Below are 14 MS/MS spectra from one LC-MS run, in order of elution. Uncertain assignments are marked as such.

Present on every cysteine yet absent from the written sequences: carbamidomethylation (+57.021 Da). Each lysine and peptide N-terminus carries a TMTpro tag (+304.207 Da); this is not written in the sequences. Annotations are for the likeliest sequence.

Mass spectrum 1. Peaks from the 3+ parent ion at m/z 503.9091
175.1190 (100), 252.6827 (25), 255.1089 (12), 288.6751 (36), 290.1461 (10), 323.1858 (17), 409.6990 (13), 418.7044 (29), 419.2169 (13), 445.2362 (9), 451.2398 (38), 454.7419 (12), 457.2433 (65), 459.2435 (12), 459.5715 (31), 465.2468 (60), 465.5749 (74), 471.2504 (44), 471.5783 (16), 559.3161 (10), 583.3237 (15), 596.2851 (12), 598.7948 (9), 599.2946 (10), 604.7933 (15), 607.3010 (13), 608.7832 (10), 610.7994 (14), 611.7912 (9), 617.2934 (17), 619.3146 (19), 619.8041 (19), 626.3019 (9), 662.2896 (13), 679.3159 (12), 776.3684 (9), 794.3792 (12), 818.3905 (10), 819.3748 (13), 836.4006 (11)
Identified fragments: y1+ +R = 175.1190, y2+ +D = 290.1461, b2++ +RD = 288.6751, b7++ = 610.7994, y5-NH3+ = 679.3159, y7-H3PO4+ = 836.4006, y7-H3PO4++ = 418.7044, b2-NH3+ = 559.3161, b3-H3PO4++ = 323.1858, b8-H3PO4++ = 619.3146, p-H3PO4+++ = 471.2504
Rank 1: RDS(ph)ASYRDR, 98%
Mods: phosphorylation on S3
Share of listed intensity explained: 34%
Bond coverage: 3 of 8
Order not fixed by the main ion series: R1-D2, S3-R7

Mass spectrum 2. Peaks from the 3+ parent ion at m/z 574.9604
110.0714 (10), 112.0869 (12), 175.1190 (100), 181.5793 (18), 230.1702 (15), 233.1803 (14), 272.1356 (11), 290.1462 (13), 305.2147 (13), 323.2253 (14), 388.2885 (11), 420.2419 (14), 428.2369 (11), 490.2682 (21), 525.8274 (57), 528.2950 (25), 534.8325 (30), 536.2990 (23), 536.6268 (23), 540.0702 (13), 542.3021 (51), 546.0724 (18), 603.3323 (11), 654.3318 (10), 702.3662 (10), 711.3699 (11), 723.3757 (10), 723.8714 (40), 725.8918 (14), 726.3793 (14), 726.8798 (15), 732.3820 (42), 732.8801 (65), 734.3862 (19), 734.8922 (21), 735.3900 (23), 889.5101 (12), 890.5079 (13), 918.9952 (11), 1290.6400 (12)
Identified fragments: y1+ +R = 175.1190, y2+ +D = 290.1462, b1+ +D = 420.2419, y2-H2O+ = 272.1356, y7-H3PO4++ = 603.3323, b7-H3PO4++ = 725.8918, p-H3PO4+++ = 542.3021, Imm-R-NH3 = 112.0869, whole tag = 305.2147
Rank 1: DRES(ph)EKDR, 90%
Mods: phosphorylation on S4
Share of listed intensity explained: 27%
Bond coverage: 3 of 7
Order not fixed by the main ion series: R2-K6

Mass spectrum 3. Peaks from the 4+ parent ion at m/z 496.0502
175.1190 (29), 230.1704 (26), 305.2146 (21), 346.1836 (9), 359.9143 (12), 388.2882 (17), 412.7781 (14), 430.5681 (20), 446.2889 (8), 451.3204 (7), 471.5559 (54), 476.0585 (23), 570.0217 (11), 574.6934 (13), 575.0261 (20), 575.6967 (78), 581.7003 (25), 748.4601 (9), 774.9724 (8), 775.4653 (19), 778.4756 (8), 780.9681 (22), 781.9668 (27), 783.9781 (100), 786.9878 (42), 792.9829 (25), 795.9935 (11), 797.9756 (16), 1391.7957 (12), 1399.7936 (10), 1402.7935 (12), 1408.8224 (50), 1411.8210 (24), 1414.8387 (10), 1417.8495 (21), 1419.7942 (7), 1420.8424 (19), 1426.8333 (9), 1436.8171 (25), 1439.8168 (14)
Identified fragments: y1+ +R = 175.1190, y3+ +GN = 346.1836, y5++ +LK = 446.2889, b2++ +SK = 412.7781, p-H3PO4++++ = 471.5559, whole tag = 305.2146
Rank 1: SKVS(ph)LKGNR, 85%; alternatively something else, 15%
Mods: phosphorylation on S4
Share of listed intensity explained: 15%
Bond coverage: 4 of 8
Order not fixed by the main ion series: S1-K2, V3-S4, L5-K6, G7-N8

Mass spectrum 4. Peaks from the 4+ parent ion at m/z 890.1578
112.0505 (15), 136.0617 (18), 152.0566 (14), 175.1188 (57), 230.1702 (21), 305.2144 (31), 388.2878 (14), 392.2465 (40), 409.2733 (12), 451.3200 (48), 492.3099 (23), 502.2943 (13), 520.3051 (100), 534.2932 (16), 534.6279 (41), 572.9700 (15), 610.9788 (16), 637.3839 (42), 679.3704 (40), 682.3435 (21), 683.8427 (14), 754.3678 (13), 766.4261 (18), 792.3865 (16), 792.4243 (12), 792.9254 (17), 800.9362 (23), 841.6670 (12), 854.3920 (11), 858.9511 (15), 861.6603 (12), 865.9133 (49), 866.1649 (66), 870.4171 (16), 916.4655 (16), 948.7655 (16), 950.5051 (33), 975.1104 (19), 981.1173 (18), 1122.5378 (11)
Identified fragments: y1+ +R = 175.1188, y8+ = 950.5051, y12++ = 679.3704, y14++ +SR = 800.9362, y14+++ = 534.2932, y16+++ +DD = 610.9788, y18+++ +VD = 682.3435, y20+++ +TD = 754.3678, b1+ +S = 392.2465, b2+ +Q = 520.3051, y14-NH3++ = 792.4243, y20-NH3++ = 1122.5378, b2-H2O+ = 502.2943, a2+ = 492.3099, whole tag = 305.2144, y14-NH3++ 13C = 792.9254
Rank 1: SQPPGEDS(ph)DTDVDDDSRPPGRPAEVHLER, 60%; alternatively SQPPGEDSDT(ph)DVDDDSRPPGRPAEVHLER, 25%
The fragments leave the site open.

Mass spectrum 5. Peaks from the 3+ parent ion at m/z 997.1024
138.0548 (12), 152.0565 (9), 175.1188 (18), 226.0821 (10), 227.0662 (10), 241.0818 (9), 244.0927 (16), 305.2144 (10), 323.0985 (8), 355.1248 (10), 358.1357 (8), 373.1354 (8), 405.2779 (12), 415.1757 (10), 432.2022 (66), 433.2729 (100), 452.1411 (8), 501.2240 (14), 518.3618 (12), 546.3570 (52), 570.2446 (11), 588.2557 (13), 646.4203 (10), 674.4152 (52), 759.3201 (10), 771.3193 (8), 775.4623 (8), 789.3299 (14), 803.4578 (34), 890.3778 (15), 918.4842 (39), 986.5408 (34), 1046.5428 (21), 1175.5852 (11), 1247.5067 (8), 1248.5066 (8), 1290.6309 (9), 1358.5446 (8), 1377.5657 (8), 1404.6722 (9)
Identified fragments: y1+ +R = 175.1188, y3+ +PC = 432.2022, b1+ +Q = 433.2729, b2+ +L = 546.3570, b3+ +Q = 674.4152, b4+ +E = 803.4578, b5+ +D = 918.4842, b6+ +Q = 1046.5428, b7+ +E = 1175.5852, y3-NH3+ = 415.1757, y4-H3PO4+ = 501.2240, y5-H3PO4+ = 588.2557, y7-H3PO4+ = 789.3299, y8-H3PO4+ = 890.3778, y11-H3PO4+ = 1247.5067, a1+ = 405.2779, a2+ = 518.3618, a3+ = 646.4203, a4+ = 775.4623, internal DQ = 244.0927, internal QED-H2O = 355.1248, internal ENN = 358.1357, internal QED = 373.1354, whole tag = 305.2144, y11-H3PO4+ 13C = 1248.5066
Rank 1: QLQEDQENNLQDNQTSNSS(ph)PCR, 98%
Mods: phosphorylation on S19
Share of listed intensity explained: 78%
Bond coverage: 9 of 21
Order not fixed by the main ion series: N8-S19, P20-C21

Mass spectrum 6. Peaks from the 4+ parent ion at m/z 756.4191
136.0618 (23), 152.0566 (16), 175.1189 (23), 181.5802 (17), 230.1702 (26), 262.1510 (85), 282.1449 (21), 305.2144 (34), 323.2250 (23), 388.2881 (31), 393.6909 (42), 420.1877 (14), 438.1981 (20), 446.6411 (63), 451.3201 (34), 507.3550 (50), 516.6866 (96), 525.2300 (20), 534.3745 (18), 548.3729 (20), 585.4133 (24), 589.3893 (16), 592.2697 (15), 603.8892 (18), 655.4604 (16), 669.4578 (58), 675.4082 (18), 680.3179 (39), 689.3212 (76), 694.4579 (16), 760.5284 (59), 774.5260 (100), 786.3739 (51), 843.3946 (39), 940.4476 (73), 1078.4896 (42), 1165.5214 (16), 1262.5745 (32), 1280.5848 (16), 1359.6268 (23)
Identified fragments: y1+ +R = 175.1189, y2+ +S = 262.1510, y5+ +SQD = 592.2697, y6+ +P = 689.3212, y7+ +P = 786.3739, y7++ = 393.6909, y8+ +G = 843.3946, y9+ +P = 940.4476, b2++ +KK = 585.4133, b4++ +PA = 669.4578, b4+++ = 446.6411, b6++ +PL = 774.5260, b6+++ = 516.6866, y13-H3PO4+ = 1280.5848, internal PPS = 282.1449, internal PPSQD = 525.2300, whole tag = 305.2144
Rank 1: KKPAPLPPSSS(ph)PGPPSQDSR, 70%; alternatively KKPAPLPPSS(ph)SPGPPSQDSR, 15%; alternatively KKPAPLPPS(ph)SSPGPPSQDSR, 10%
The fragments leave the site open.

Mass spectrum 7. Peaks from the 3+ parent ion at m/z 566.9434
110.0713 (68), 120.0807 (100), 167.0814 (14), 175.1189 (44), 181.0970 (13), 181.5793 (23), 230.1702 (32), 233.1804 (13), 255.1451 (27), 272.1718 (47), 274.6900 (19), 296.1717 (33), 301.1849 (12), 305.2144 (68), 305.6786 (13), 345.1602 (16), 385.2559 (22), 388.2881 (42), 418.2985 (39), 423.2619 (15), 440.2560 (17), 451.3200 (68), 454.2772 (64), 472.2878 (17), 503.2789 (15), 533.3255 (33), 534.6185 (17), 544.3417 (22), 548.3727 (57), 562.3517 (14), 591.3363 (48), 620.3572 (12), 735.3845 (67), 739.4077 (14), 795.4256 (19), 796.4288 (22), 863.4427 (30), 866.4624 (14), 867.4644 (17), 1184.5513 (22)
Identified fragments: y1+ +R = 175.1189, y2+ +P = 272.1718, y3+ +L = 385.2559, y5++ +HS(ph) = 345.1602, b1+ +L = 418.2985, b2+ +D = 533.3255, b3+ +S = 620.3572, b4+ +D = 735.3845, b6+ +AG = 863.4427, y2-NH3+ = 255.1451, y4-H3PO4+ = 454.2772, y5-H3PO4+ = 591.3363, y5-H3PO4++ = 296.1717, y7-H3PO4+ = 795.4256, y8-H3PO4+ = 866.4624, Imm-H = 110.0713, Imm-F = 120.0807, whole tag = 305.2144
Rank 1: LDSDAGFHS(ph)LPR, 99%
Mods: phosphorylation on S9
Share of listed intensity explained: 60%
Bond coverage: 9 of 11
Order not fixed by the main ion series: A5-G6, H8-S9

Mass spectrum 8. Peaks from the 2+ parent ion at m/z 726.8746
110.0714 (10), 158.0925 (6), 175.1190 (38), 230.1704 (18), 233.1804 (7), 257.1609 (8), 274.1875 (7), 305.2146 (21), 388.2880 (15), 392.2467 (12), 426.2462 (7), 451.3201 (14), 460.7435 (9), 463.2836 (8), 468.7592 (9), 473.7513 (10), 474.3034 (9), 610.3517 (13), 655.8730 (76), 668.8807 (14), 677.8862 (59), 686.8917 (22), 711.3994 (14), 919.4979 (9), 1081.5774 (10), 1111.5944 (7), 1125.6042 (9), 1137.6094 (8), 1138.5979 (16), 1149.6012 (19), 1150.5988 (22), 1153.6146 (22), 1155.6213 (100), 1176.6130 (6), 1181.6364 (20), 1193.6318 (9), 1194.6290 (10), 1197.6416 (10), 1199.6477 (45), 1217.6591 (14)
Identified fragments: y1+ +R = 175.1190, y2+ +V = 274.1875, y4+ +TV = 474.3034, b1+ +S = 392.2467, b2+ +A = 463.2836, b3+ +F = 610.3517, b4+ +T = 711.3994, y1-NH3+ = 158.0925, y2-NH3+ = 257.1609, b8-H3PO4+ = 1081.5774, p-H3PO4++ = 677.8862, whole tag = 305.2146
Rank 1: SAFTTS(ph)TVVR, 70%; alternatively SAFTT(ph)STVVR, 25%
The fragments leave the site open.

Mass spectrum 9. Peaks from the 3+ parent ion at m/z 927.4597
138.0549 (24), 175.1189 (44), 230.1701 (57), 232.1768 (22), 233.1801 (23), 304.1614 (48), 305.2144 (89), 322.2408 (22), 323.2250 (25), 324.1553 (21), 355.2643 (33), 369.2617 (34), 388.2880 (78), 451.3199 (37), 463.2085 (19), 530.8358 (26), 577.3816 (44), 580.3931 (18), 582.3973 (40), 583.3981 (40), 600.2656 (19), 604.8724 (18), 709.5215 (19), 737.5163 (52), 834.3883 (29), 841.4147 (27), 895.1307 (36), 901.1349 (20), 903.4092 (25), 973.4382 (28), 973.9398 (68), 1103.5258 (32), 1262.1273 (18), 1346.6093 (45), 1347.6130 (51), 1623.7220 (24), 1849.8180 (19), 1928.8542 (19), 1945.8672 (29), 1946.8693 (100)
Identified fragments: y1+ +R = 175.1189, y3+ +CQ = 463.2085, y7+ = 834.3883, b1+ +K = 737.5163, b1++ = 369.2617, b4++ +PPE = 530.8358, y8-H3PO4+ = 903.4092, y10-H3PO4+ = 1103.5258, y13-H3PO4+ = 1346.6093, y18-H3PO4+ = 1945.8672, y18-H3PO4++ = 973.4382, a1+ = 709.5215, internal PPE = 324.1553, internal PPEFE = 600.2656, whole tag = 305.2144, y13-H3PO4+ 13C = 1347.6130
Rank 1: KPPEFEGGESLS(ph)SGNLCQR, 80%; alternatively KPPEFEGGES(ph)LSSGNLCQR, 5%; alternatively something else, 15%
The fragments leave the site open.

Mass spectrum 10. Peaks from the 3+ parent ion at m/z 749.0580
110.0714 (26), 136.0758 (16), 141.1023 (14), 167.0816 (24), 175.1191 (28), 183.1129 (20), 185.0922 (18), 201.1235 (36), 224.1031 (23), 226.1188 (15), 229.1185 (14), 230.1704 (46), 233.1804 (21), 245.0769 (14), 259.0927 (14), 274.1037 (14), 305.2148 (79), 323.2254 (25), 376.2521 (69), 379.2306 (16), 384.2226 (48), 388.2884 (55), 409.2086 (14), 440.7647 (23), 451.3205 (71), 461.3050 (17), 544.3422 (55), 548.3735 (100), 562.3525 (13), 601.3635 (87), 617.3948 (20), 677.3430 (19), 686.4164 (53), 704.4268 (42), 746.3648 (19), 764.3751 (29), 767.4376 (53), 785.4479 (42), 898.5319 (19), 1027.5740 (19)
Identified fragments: y1+ +K = 451.3205, y2+ +P = 548.3735, b1+ +A = 376.2521, b3+ +PA = 544.3422, b4+ +G = 601.3635, b6+ +PS = 785.4479, b7+ +L = 898.5319, b8+ +E = 1027.5740, y3-H3PO4+ = 617.3948, y4-H3PO4+ = 704.4268, b6-H2O+ = 767.4376, internal PS-H2O = 167.0816, internal SL-H2O = 183.1129, internal PS = 185.0922, internal SL = 201.1235, internal PAG = 226.1188, internal EE = 259.0927, whole tag = 305.2148
Rank 1: APAGPSLEETSVSS(ph)PK, 95%
Mods: phosphorylation on S14
Share of listed intensity explained: 59%
Bond coverage: 8 of 15
Order not fixed by the main ion series: P2-A3, P5-S6, E9-S14

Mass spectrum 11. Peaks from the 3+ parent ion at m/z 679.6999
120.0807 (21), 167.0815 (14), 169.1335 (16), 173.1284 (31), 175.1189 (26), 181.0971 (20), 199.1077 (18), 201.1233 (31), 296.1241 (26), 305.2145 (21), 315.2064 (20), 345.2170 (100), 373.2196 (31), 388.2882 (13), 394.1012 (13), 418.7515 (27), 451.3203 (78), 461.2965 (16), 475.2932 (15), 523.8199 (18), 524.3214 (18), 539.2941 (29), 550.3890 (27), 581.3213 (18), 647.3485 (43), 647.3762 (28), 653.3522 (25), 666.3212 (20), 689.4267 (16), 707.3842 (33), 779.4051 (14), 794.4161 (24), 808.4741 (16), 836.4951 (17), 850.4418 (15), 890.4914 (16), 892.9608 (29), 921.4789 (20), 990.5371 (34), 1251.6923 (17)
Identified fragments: y1+ +R = 175.1189, y3+ +PT = 373.2196, b3+ +RID = 689.4267, b3++ = 345.2170, b4+ +F = 836.4951, b4++ = 418.7515, b5++ +I = 475.2932, b6++ +P = 523.8199, y5-H3PO4+ = 539.2941, y7-H3PO4+ = 707.3842, y8-H3PO4+ = 794.4161, y10-H3PO4+ = 990.5371, y12-NH3++ = 666.3212, internal PT-H2O = 181.0971, internal PT = 199.1077, Imm-F = 120.0807, whole tag = 305.2145, b6++ 13C = 524.3214
Rank 1: RIDFIPVSPAPS(ph)PTR, 98%
Mods: phosphorylation on S12
Share of listed intensity explained: 48%
Bond coverage: 6 of 14
Order not fixed by the main ion series: R1-D3, V7-S12, P13-T14

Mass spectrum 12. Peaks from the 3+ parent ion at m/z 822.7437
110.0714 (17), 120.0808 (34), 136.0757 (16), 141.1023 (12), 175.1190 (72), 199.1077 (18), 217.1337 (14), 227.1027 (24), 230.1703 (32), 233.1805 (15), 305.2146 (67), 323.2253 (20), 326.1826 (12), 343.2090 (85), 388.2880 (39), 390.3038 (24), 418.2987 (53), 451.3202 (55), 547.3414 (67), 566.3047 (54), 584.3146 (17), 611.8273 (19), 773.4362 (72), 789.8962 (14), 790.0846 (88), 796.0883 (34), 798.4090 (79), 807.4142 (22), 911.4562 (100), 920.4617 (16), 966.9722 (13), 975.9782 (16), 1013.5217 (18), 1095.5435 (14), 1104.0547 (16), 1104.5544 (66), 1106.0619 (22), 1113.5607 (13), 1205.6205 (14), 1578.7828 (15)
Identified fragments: y1+ +R = 175.1190, y3+ +PA = 343.2090, b1+ +I = 418.2987, b2+ +E = 547.3414, b4+ +PE = 773.4362, y3-NH3+ = 326.1826, y6-H3PO4+ = 566.3047, y11-H3PO4++ = 611.8273, y14-H3PO4++ = 798.4090, y16-H3PO4++ = 911.4562, y17-H3PO4++ = 975.9782, b15-H3PO4++ = 1013.5217, a1+ = 390.3038, p-H3PO4+++ = 790.0846, internal EP-CO = 199.1077, internal EP = 227.1027, Imm-F = 120.0808, whole tag = 305.2146
Rank 1: IEPEPFENCLLRPGS(ph)PAR, 90%
Mods: phosphorylation on S15
Share of listed intensity explained: 64%
Bond coverage: 5 of 17
Order not fixed by the main ion series: P3-E4, P5-S15, P16-A17

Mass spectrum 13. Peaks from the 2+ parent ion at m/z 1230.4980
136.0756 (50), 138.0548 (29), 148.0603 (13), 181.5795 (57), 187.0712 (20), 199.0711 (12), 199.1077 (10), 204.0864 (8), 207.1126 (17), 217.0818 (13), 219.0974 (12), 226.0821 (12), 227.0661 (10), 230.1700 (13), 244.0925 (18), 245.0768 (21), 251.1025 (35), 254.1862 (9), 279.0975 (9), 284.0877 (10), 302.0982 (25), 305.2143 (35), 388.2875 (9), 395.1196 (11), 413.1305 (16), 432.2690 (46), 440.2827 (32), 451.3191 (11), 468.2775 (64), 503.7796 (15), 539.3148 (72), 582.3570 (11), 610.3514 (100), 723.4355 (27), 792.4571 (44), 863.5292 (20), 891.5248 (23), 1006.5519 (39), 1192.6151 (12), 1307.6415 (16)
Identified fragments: y1+ +E = 148.0603, y2+ +A = 219.0974, b1+ +Y = 468.2775, b2+ +A = 539.3148, b3+ +A = 610.3514, b4+ +L = 723.4355, b5-H3PO4+ = 792.4571, b6-H3PO4+ = 891.5248, b7-H3PO4+ = 1006.5519, b9-H3PO4+ = 1192.6151, b10-H3PO4+ = 1307.6415, a1+ = 440.2827, a3+ = 582.3570, internal GE = 187.0712, internal ED-CO = 217.0818, internal EN-H2O = 226.0821, internal ED-H2O = 227.0661, internal EN = 244.0925, internal ED = 245.0768, internal DY-CO = 251.1025, internal DY = 279.0975, internal DGE-H2O = 284.0877, internal DGE = 302.0982, Imm-Y = 136.0756, whole tag = 305.2143
Rank 1: YAALS(ph)VDGEDENEGEDYAE, 99%
Mods: phosphorylation on S5
Share of listed intensity explained: 72%
Bond coverage: 6 of 18
Order not fixed by the main ion series: S5-Y17

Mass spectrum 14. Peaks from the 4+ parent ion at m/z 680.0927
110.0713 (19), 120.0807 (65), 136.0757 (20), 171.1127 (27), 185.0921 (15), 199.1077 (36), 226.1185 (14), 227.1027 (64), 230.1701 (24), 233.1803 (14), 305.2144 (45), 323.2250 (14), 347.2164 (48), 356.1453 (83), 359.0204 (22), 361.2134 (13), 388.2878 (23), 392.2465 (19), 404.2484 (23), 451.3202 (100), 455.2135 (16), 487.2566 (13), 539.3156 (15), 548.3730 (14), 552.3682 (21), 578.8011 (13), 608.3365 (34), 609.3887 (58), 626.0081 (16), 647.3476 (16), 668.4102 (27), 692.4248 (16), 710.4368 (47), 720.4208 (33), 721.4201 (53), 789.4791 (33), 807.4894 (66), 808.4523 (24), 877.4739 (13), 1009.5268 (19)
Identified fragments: y1+ +K = 451.3202, y2+ +T = 552.3682, y3+ +G = 609.3887, y4+ +T = 710.4368, y5+ +P = 807.4894, y5++ = 404.2484, b1+ +S = 392.2465, b2+ +F = 539.3156, y4-H2O+ = 692.4248, y5-H2O+ = 789.4791, b3-H3PO4+ = 608.3365, b4-H3PO4+ = 721.4201, b5-H3PO4+ = 808.4523, b7-H3PO4+ = 1009.5268, internal TP-CO = 171.1127, internal TP = 199.1077, internal PE = 227.1027, internal PEE = 356.1453, internal PEEV = 455.2135, Imm-F = 120.0807, whole tag = 305.2144
Rank 1: SFS(ph)LSSNFTTPEEVPTGTK, 95%
Mods: phosphorylation on S3
Share of listed intensity explained: 70%
Bond coverage: 7 of 18
Order not fixed by the main ion series: S3-V14

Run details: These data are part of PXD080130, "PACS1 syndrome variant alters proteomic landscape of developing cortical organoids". The biological source of the sample is Homo sapiens. Experimental condition: material: cortical organoids. Protein cleavage by trypsin. Spectra from Orbitrap Fusion Lumos, fragmentation method HCD.